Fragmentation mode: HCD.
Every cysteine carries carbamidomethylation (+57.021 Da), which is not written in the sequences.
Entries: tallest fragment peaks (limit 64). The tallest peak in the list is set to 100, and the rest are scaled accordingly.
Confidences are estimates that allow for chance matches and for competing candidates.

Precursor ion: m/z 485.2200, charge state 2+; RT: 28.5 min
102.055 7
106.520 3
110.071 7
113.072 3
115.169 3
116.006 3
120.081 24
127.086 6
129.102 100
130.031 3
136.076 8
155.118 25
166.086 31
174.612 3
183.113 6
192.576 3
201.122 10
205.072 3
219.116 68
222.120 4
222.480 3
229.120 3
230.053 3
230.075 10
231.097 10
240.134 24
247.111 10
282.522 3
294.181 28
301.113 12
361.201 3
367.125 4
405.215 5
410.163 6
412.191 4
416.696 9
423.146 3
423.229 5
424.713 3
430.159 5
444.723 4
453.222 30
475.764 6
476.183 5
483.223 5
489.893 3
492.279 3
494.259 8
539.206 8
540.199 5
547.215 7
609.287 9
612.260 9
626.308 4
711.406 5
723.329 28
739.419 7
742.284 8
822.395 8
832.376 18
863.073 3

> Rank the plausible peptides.
M[Oxidation]VNDAEKF, probability 0.99

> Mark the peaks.
a2 219.116
y1 166.086
precursor-CH4SO++ 453.222
y6 723.329
y2 294.181
Imm-F 120.081
int NDA 301.113
b2 247.111
b6-CH4SO 612.260
y5 609.287
y7 822.395
y4 494.259
Imm-E 102.055
b5 547.215
b2-CH4SO 183.113
int NDAE 430.159
b4 476.183
y3-H2O 405.215
y3 423.229

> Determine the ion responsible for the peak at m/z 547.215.
m/z 547.215 is identified as b5, representing the first 5 residues (MVNDA), charge 1+.